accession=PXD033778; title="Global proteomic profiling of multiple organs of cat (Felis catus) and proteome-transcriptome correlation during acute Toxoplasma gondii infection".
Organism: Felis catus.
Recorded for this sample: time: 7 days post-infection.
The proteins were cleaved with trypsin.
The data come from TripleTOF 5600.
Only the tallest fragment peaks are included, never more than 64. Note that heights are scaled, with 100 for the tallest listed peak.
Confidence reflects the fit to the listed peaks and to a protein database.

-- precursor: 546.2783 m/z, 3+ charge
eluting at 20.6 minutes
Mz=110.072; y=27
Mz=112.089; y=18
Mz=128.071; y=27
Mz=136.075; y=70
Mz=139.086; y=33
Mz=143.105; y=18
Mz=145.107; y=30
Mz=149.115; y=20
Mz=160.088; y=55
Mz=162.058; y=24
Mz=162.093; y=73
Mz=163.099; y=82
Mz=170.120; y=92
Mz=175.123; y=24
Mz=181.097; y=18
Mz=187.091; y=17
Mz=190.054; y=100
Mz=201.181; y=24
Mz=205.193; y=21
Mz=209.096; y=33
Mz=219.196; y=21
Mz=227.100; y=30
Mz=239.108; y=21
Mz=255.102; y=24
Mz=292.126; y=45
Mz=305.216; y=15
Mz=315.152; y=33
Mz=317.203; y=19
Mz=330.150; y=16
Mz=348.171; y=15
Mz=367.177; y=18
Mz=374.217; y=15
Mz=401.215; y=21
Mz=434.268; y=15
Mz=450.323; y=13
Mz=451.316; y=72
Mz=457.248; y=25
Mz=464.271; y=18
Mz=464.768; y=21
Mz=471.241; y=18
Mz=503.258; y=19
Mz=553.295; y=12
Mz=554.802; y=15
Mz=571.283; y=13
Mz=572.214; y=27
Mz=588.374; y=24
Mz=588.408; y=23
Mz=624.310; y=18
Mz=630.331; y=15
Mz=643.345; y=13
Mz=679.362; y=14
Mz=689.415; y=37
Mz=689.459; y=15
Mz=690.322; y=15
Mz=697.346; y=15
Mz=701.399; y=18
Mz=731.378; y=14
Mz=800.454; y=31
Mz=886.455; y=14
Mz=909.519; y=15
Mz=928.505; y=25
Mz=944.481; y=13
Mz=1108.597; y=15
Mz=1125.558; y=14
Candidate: (ac)-M(ox)EPLYQQTHK(itraq8)
Confidence in the match: 99%
Mods: acetylation on the N-terminus, oxidation on M1 and an iTRAQ 8-plex tag on K10 | Chemical formula: C65[13C]7H113N18[15N]O22S | Monoisotopic mass: 1635.8233 Da | Bonds covered: 5 of 9 | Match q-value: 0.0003 | Residues the ladder does not order: E2-L4, Y5-Q7
Fragment ions:
y1 +K(itraq8): 451.32
y2 +H: 588.37
y3 +T: 689.42
y6 +YQQ: 1108.60
y6 2+: 554.80
b1 +(ac)-M(ox): 190.05
y4-NH3: 800.45
y5-NH3: 928.51
y5-H2O 2+: 464.27
a1: 162.06
immonium H: 110.07
immonium Y: 136.08